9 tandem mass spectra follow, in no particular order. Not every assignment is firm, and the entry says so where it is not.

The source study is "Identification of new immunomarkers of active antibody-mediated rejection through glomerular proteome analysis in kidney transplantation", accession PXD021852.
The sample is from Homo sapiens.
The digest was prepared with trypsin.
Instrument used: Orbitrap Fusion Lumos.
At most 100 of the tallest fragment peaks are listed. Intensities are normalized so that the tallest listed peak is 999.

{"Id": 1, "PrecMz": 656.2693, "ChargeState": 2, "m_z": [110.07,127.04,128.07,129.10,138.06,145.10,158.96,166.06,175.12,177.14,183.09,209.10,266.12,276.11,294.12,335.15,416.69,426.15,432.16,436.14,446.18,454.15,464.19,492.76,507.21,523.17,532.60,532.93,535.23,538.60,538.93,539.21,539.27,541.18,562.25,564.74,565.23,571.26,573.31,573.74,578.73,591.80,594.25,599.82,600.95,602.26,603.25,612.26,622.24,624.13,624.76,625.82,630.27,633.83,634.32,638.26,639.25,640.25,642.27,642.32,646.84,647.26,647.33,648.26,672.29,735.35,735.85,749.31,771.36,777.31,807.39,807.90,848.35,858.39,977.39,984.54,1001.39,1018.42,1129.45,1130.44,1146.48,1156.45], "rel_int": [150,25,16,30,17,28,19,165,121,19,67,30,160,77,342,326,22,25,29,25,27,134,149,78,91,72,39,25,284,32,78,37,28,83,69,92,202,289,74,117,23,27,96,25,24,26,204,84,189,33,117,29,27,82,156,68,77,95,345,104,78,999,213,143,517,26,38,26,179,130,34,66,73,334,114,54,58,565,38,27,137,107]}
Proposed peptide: (fo)-HQC(cam)SVHAEC(cam)R
Match probability: 90%
Other possibilities: none close
Chemical formula: C50H78N20O18S2 | Monoisotopic mass: 1310.5244 Da | Explained intensity: 65% | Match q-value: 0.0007 | Source protein: Nidogen-1 (NID1, P14543) | Position in protein: 395-404 | Species: Homo sapiens | Observed mass: 1310.524 Da
Explained peaks:
647.26  prec-H2O++
1018.42  y8
672.29  y5
294.12  b2
858.39  y7
335.15  y2
535.23  y4
565.23  y9-NH3++
622.24  b5-H2O
771.36  y6
166.06  b1
266.12  a2
110.07  imm. H
464.19  y3
1146.48  y9
454.15  b3
777.31  b6
175.12  y1
573.74  y9++
977.39  b8
640.25  b5
564.74  y9-H2O++
612.26  a5
541.18  b4
276.11  b2-H2O
848.35  b7
523.17  b4-H2O
1001.39  y8-NH3
1129.45  y9-NH3
209.10  HA internal
446.18  y3-H2O
749.31  a6
436.14  b3-H2O
426.15  a3
138.06  a1

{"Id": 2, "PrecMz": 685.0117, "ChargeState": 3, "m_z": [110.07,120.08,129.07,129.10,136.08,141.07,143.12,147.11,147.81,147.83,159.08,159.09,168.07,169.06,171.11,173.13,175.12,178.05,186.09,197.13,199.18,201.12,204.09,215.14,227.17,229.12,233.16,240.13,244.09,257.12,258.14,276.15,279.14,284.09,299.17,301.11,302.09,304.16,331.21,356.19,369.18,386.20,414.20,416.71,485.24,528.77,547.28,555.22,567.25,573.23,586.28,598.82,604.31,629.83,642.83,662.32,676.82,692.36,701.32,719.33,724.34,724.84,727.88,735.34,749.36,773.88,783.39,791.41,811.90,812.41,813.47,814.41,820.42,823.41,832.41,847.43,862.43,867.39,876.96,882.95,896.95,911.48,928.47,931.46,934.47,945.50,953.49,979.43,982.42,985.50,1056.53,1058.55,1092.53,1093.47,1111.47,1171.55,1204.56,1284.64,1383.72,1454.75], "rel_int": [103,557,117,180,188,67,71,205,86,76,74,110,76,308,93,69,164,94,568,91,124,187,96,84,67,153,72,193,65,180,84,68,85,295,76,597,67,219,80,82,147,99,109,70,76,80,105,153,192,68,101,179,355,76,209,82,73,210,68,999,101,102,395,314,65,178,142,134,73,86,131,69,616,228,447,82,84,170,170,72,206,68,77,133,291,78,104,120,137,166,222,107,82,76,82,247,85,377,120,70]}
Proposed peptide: GQDLGQAVLDAGHSVS(fo)TLEK
Match probability: 35%
Other possibilities: GQDLGQAVLDAGHS(fo)VSTLEK, probability 35%; GQDLGQAVLDAGHSVST(fo)LEK, probability 20%
These differ only in where the modification sits.
Source protein: Laminin subunit alpha-5 (LAMA5, O15230) | Position in protein: 2669-2688 | Species: Homo sapiens | Observed mass: 2052.013 Da
Explained peaks, assuming the first:
820.42  y16++
301.11  b3
186.09  b2
727.88  y14++
1284.64  y12
169.06  b2-NH3
284.09  b3-NH3
934.47  y18++
1171.55  y11
1056.53  y10
692.36  y13++
642.83  y12++
147.11  y1
257.12  GQA internal
129.10  y1-H2O
876.96  y17++
985.50  y9
783.39  y15-NH3++
791.41  y7
1383.72  y13
414.20  b4
110.07  imm. H
586.28  y11++
386.20  a4
812.41  y16-NH3++ isotope
258.14  y2-H2O
356.19  GQAV internal
528.77  y10++
928.47  y8
299.17  LGQ internal
811.90  y16-NH3++
1454.75  y14
276.15  y2
244.09  DAG internal

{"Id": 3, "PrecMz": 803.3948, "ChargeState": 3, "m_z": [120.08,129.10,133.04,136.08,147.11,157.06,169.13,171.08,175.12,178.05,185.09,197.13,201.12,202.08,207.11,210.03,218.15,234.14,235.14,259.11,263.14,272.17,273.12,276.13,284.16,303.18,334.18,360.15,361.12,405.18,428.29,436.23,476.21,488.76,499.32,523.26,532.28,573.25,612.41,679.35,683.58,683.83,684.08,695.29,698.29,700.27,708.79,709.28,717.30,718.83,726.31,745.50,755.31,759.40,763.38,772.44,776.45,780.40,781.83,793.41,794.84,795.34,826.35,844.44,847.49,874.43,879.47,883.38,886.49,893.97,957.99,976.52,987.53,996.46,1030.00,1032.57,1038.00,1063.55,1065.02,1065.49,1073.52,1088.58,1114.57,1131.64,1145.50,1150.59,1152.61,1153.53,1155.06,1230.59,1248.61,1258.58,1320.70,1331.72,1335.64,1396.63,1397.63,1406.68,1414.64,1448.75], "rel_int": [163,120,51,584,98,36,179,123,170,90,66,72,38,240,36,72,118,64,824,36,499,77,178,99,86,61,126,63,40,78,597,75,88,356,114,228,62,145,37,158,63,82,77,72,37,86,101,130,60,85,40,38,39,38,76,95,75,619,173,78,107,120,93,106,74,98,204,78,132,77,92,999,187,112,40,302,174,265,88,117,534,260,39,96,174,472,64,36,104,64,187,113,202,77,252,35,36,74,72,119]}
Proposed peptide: VYAC(cam)EVTHQGLSSPVTK(fo)SFNR
Match probability: 90%
Other possibilities: none close
Chemical formula: C104H162N30O34S | Monoisotopic mass: 2407.1590 Da | Explained intensity: 56% | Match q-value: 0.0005 | Observed mass: 2407.163 Da
Explained peaks:
976.52  y8
235.14  a2
780.40  y6
136.08  imm. Y
1073.52  y19++
263.14  b2
1150.59  y10
488.76  y8++
1063.55  y9
523.26  y4
879.47  y7
1320.70  y12
169.13  PV-CO internal
1038.00  y18++
1145.50  b10
175.12  y1
120.08  imm. F
679.35  y5
573.25  b10++
334.18  b3
1448.75  y13
1258.58  b11
1155.06  y20++
957.99  y17++
1065.02  y19-NH3++
284.16  SPV internal
793.41  y14++
763.38  y6-NH3
436.23  y3
197.13  PV internal
1414.64  b13-H2O
185.09  SP internal
1230.59  a11
532.28  y9++
133.04  imm. C(cam)
361.12  AC(cam)E internal
201.12  VT internal

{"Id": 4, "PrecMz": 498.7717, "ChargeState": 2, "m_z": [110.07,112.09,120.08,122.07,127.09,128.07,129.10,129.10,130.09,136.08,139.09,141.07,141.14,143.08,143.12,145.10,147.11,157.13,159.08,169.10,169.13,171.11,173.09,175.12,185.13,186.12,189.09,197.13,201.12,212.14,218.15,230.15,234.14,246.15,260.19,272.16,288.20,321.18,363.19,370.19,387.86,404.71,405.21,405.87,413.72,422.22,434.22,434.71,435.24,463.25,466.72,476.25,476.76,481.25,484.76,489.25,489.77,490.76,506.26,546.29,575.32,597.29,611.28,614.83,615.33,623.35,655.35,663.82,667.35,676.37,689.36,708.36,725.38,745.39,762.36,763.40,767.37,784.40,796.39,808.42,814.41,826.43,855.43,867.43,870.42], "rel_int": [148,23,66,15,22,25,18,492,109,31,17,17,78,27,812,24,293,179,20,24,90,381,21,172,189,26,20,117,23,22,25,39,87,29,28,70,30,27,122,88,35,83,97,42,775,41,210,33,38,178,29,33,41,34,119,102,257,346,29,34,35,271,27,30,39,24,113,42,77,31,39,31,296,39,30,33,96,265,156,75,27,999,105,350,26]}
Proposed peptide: AVTKYTS(fo)AK
Match probability: 60%
Other possibilities: AVTKYT(fo)SAK, probability 25%
These differ only in where the modification sits.
Observed mass: 995.529 Da
Explained peaks, assuming the first:
826.43  y7
143.12  a2
413.72  y7++
129.10  y1-H2O
171.11  b2
725.38  y6
147.11  y1
597.29  y5
489.77  prec-H2O++
463.25  y8++
363.19  y6++
130.09  y1-NH3
404.71  y7-H2O++
808.42  y7-H2O
272.16  b3
230.15  TK internal
546.29  b5-NH3
708.36  y6-NH3
136.08  imm. Y
762.36  b7-NH3
218.15  y2
201.12  y2-NH3
212.14  TK-H2O internal

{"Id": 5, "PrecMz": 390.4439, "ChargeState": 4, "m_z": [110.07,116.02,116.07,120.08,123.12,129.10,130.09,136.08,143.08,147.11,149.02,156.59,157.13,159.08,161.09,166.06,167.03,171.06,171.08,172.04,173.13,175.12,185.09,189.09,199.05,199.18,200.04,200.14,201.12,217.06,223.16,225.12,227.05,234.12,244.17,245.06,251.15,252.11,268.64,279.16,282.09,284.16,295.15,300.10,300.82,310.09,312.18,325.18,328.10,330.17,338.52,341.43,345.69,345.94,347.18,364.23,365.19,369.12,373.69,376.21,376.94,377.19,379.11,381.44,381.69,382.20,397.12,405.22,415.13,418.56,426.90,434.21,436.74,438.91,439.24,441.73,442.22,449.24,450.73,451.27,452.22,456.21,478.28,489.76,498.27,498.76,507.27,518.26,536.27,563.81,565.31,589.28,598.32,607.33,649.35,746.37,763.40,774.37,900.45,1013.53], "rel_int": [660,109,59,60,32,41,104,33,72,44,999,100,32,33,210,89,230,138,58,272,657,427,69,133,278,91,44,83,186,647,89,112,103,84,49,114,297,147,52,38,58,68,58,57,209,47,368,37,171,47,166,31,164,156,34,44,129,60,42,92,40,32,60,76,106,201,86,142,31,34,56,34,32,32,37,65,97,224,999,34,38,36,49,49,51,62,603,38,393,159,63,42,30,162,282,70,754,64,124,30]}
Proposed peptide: no confident match
Observed mass: 1557.746 Da

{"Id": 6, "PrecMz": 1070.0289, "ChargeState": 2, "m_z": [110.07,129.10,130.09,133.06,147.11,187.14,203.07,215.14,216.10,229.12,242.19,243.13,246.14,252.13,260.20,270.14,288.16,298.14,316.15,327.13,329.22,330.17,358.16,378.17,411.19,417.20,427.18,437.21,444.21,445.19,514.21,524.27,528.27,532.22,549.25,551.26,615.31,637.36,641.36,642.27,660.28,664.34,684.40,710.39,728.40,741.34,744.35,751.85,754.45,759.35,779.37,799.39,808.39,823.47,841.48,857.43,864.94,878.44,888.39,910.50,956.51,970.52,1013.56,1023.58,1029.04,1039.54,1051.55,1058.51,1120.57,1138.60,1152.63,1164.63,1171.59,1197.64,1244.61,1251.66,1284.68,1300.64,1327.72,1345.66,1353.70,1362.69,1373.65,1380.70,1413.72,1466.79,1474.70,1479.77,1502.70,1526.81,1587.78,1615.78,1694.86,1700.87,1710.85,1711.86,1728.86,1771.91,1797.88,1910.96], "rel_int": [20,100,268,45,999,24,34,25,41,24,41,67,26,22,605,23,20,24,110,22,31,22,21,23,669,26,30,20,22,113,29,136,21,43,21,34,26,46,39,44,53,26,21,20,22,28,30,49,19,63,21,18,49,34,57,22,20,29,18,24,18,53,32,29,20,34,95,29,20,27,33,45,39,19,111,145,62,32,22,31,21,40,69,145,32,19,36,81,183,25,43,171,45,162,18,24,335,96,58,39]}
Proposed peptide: SDLESQVESLREELIC(triox)LK
Match probability: 90%
Other possibilities: none close
Chemical formula: C88H151N23O36S | Monoisotopic mass: 2138.0413 Da | Explained intensity: 80% | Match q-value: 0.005 | Source protein: Keratin, type I cuticular Ha4 (KRT34, O76011) | Position in protein: 174-191 | Species: Homo sapiens | Observed mass: 2138.043 Da
Explained peaks:
147.11  y1
411.19  y3
260.20  y2
1728.86  b15
130.09  y1-NH3
1502.70  b13
1615.78  b14
1700.87  a15
1380.70  y11
1251.66  y10
524.27  y4
445.19  b4
1244.61  b11
316.15  b3
129.10  y1-H2O
1051.55  y8
1479.77  y12
1373.65  b12
243.13  LE internal
759.35  b7
660.28  b6
808.39  b14++
751.85  b13++
637.36  y5
1164.63  y9
1694.86  y14
642.27  b6-H2O
1587.78  a14
532.22  b5
216.10  SQ internal
242.19  y2-H2O
1362.69  y11-H2O
1474.70  a13
203.07  b2
1345.66  a12
427.18  b4-H2O
514.21  b5-H2O
741.34  b7-H2O
417.20  a4
215.14  LE-CO internal
1711.86  b15-H2O isotope
229.12  DL internal
298.14  b3-H2O
378.17  LIC(triox) internal
330.17  LES internal
444.21  ESQV internal
528.27  LREE internal
358.16  DLE internal
864.94  b15++
288.16  a3
1710.85  b15-H2O
888.39  b8
799.39  b14-H2O++

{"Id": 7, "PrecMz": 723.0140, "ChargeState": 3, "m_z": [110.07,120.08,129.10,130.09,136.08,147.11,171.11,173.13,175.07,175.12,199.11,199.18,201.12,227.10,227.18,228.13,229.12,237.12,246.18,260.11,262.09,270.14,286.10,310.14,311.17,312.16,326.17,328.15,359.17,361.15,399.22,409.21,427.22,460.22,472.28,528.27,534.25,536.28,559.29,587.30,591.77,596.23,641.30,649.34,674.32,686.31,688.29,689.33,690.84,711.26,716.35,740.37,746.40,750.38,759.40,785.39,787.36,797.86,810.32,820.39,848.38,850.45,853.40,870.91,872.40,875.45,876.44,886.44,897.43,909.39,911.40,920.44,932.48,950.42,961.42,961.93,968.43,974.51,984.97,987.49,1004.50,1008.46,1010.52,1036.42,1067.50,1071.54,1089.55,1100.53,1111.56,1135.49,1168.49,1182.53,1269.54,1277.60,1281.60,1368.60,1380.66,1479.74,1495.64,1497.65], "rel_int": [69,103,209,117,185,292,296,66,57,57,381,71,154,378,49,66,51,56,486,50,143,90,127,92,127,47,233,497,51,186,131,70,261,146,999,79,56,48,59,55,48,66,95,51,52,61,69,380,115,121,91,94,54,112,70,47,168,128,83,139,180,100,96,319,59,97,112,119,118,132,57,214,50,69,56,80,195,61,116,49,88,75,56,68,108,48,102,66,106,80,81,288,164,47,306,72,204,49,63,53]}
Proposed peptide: TPEVTC(cam)VVVDVS(fo)HEDPEVK
Match probability: 90%
Other possibilities: none close
Chemical formula: C92H147N23O35S | Monoisotopic mass: 2166.0151 Da | Explained intensity: 70% | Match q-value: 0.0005 | Observed mass: 2166.020 Da
Explained peaks:
472.28  y4
328.15  b3
246.18  y2
199.11  b2
689.33  y18+++
227.10  PE internal
870.91  y15++
1281.60  y11
171.11  a2
147.11  y1
1182.53  y10
427.22  b4
326.17  PEV internal
920.44  y16++
129.10  y1-H2O
1380.66  y12
968.43  y8
361.15  VTC(cam) internal
848.38  b15++
787.36  b7
201.12  VT internal
460.22  VTC(cam)V internal
262.09  TC(cam) internal
820.39  y14++
399.22  a4
886.44  b8
130.09  y1-NH3
984.97  y17++
690.84  y12++
1067.50  y9
853.40  y7
641.30  y11++
740.37  y13++
310.14  b3-H2O
716.35  y6
961.93  b17++ isotope
528.27  b5
409.21  b4-H2O
950.42  y8-H2O
110.07  imm. H
173.13  VT-CO internal
1100.53  b10
686.31  PEVTC(cam)V internal
534.25  y9++
961.42  b17++
587.30  y5
359.17  C(cam)VV internal
229.12  EV internal
260.11  C(cam)V internal
1479.74  y13
591.77  y10++

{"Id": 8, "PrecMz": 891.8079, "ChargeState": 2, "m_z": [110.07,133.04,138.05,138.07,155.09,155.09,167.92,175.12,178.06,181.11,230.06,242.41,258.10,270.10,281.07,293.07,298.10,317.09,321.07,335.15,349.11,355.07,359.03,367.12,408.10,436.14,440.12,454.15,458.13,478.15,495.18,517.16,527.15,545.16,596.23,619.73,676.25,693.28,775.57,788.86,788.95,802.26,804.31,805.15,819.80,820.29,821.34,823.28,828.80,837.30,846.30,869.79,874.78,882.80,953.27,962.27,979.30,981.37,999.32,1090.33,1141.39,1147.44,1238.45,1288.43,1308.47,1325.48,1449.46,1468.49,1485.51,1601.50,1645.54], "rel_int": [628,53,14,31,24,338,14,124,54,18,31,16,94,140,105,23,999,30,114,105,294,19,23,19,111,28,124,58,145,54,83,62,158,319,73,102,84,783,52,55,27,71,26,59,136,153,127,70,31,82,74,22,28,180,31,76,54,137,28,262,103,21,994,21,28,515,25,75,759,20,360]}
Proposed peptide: HC(cam)C(cam)SPC(cam)C(cam)QPTC(cam)C(cam)R
Match probability: 99%
Other possibilities: none close
Chemical formula: C64H103N25O23S6 | Monoisotopic mass: 1781.5983 Da | Explained intensity: 78% | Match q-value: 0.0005 | Observed mass: 1781.601 Da | Peptide ends: one end was not made by the enzyme
Explained peaks:
298.10  b2
1238.45  y9
693.28  y5
1485.51  y11
110.07  imm. H
1325.48  y10
1645.54  y12
545.16  b4
1090.33  b8
882.80  prec-H2O++
527.15  b4-H2O
458.13  b3
270.10  a2
981.37  y7
821.34  y6
175.12  y1
440.12  b3-H2O
321.07  C(cam)C(cam) internal
408.10  C(cam)C(cam)S internal
335.15  y2
1141.39  y8
619.73  y9++
676.25  y5-NH3
495.18  y3
962.27  b7
1468.49  y11-NH3
596.23  y4
823.28  y12++
517.16  a4
478.15  y3-NH3
133.04  imm. C(cam)
804.31  y6-NH3
293.07  C(cam)C(cam)-CO internal
1288.43  b10

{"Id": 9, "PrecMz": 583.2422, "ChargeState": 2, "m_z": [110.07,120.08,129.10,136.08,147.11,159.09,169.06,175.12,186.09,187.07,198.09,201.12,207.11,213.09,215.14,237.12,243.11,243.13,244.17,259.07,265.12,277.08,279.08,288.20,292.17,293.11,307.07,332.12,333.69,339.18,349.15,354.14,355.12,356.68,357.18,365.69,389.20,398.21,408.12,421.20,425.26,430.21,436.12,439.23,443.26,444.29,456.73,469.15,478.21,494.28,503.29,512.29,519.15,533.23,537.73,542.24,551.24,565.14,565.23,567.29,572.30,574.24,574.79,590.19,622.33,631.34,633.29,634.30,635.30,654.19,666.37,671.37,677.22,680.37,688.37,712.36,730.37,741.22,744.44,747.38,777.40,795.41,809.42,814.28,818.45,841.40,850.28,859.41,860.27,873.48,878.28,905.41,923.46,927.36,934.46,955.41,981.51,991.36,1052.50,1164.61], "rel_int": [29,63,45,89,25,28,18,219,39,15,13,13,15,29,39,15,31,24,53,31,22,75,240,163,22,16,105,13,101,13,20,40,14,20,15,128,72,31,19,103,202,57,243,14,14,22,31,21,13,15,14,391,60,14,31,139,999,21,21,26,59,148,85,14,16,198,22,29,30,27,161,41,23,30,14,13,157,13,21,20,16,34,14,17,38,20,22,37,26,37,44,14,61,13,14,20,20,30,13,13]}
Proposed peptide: C(pyrocam)YEM(ox)ASHLR
Match probability: 75%
Other possibilities: none close
Observed mass: 1164.470 Da
Explained peaks:
551.24  prec-CH4SO++
512.29  y4
436.12  b3
279.08  a2
175.12  y1
425.26  y3
288.20  y2
666.37  y6-CH4SO
730.37  y6
574.24  prec-H2O++
365.69  y6++
307.07  b2
421.20  y7-H2O++
333.69  y6-CH4SO++
136.08  imm. Y
277.08  EM(ox) internal
519.15  b4-CH4SO
430.21  y7++
878.28  b7
859.41  y7
795.41  y7-CH4SO
398.21  y7-CH4SO++
259.07  EM(ox)-H2O internal
991.36  b8
110.07  imm. H
654.19  b5
860.27  b7-H2O
677.22  b6-CH4SO
292.17  y5++
265.12  YE-CO internal
850.28  a7
565.14  b4-H2O
356.68  y6-H2O++
841.40  y7-H2O
408.12  a3
814.28  b7-CH4SO
293.11  YE internal
357.18  y6-NH3++
494.28  y4-H2O
590.19  b5-CH4SO
741.22  b6
927.36  b8-CH4SO
712.36  y6-H2O